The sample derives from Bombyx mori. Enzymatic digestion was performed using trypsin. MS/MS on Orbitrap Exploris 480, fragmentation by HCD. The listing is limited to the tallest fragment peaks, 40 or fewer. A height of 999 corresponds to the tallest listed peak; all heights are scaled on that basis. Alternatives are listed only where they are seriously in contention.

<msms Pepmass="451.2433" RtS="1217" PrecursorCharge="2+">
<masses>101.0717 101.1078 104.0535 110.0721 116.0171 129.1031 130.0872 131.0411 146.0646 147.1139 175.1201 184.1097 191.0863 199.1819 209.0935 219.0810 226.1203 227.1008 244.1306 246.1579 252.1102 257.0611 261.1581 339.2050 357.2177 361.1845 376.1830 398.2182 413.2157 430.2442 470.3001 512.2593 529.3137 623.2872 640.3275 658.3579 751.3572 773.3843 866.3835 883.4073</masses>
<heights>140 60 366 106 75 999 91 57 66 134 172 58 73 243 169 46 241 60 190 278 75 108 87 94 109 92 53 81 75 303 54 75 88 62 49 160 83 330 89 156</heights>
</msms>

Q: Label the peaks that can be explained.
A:
a1 101.1078
y1 175.1201
b2-H2O 226.1203
b2 244.1306
y2 246.1579
y4-NH3 413.2157
y4 430.2442
y5 529.3137
y6 658.3579
y7 773.3843

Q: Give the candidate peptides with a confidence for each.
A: KDEVPSAR
Certainty: 99%
Alternative assignments: none